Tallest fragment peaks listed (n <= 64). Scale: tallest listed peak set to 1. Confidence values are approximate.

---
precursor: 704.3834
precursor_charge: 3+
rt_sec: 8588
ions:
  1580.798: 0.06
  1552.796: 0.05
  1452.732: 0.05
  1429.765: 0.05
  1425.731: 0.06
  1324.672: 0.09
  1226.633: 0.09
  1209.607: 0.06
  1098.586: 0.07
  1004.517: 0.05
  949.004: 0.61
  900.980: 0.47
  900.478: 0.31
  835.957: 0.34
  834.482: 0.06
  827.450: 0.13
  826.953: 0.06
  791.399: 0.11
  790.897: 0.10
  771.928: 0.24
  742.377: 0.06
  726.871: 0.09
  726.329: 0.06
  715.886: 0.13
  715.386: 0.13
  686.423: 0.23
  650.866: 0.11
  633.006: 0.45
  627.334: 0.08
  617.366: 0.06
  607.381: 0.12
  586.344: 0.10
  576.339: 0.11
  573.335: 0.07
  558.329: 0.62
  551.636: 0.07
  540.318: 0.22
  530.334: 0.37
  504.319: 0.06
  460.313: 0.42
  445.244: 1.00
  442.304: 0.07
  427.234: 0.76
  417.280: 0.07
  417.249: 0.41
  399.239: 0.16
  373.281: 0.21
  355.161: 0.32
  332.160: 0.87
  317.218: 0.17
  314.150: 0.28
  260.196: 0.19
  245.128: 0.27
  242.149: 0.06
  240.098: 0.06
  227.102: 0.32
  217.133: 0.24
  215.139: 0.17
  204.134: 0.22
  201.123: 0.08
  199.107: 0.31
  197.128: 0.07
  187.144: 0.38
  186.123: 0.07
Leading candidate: LTPEQLEEIRSLEQQLGK
Assignment confidence: 98%
Runners-up: none
Mods: none | Chemical formula: C91H155N25O32 | Theoretical neutral mass: 2110.1270 Da | Precursor mass error: +0.6 ppm | Bond coverage: 10 of 17 | Protein: Uncharacterized protein (CT0027, Q8KGE1) | Protein positions: 8-25 | Neutral mass: 2110.128 Da | Order taken from the database: L1-T2, I9-E13, G17-K18
Marked peaks: 186.123 (y2-H2O), 187.144 (a2), 197.128 (b2-H2O), 204.134 (y2), 215.139 (b2), 317.218 (y3), 355.161 (internal-PEQ), 573.335 (y5), 586.344 (y10^2), 633.006 (y16^3), 650.866 (y11^2), 715.386 (y12^2), 715.886 (y12^2 M+1), 726.329 (internal-PEQLEE), 771.928 (y13^2), 826.953 (y14-H2O^2), 827.450 (y14-NH3^2), 835.957 (y14^2), 900.478 (y15^2), 900.980 (y15^2 M+1), 949.004 (y16^2), 1429.765 (y12)

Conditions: Source species: Chlorobaculum tepidum TLS. Label-free proteomics of the green sulfur bacterium Chlorobaculum tepidum at different metabolic states: sulfur production (10 h), start (20 h) and end (40 h) of sulfur consumption after incubation. Whole cell lysates and purified extracellular sulfur globules were analysed. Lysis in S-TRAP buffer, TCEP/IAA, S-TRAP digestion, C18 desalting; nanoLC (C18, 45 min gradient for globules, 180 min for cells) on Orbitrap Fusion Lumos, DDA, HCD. Sample conditions: material: whole cell lysate; time: 40 hours post incubation. The enzyme used for digestion was trypsin. MS2 fragmentation method: HCD.